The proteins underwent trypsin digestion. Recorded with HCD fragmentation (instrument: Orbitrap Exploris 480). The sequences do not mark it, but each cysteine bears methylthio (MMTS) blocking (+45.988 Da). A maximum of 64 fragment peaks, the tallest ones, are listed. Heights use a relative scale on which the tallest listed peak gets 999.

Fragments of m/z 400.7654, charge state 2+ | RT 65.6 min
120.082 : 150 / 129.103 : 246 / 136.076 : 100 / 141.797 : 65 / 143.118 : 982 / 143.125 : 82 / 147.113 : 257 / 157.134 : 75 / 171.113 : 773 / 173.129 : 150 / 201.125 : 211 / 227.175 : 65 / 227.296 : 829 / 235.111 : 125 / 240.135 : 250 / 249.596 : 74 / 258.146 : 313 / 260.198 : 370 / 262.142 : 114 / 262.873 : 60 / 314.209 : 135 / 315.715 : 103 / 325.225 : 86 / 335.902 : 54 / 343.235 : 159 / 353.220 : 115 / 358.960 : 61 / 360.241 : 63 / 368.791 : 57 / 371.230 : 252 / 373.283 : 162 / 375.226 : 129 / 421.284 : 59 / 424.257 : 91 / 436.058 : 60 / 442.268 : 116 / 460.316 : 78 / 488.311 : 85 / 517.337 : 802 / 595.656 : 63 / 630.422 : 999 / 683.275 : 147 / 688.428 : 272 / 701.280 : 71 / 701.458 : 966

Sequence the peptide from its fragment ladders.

A neutral mass of 799.516 Da follows from the precursor at m/z 400.7654 with charge 2+.

y series, C-terminal end first, starting from the mass of water plus a proton (19.018):
y1 147.113: +128.095 = K
y2 260.198: +113.085 = L/I
y3 373.283: +113.085 = L/I
y4 460.316: +87.033 = S
y5 517.337: +57.021 = G
y6 630.422: +113.085 = L/I
y7 701.458: +71.036 = A
From: last y ion; to: whole peptide (MH+); difference: 99.07 = V

With a calculated mass of 799.517 Da, VAIGSLLK is the matched peptide. These steps cannot tell L from I.

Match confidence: confident, 99%
Peak labels:
  129.103 y1-H2O
  143.118 a2
  147.113 y1
  171.113 b2
  173.129 internal SL-CO
  201.125 internal SL
  227.175 internal LL
  240.135 internal IGS-H2O
  258.146 internal IGS
  260.198 y2
  314.209 internal SLL
  315.715 y6^2
  371.230 internal IGSL
  373.283 y3
  460.316 y4
  517.337 y5
  630.422 y6
  701.458 y7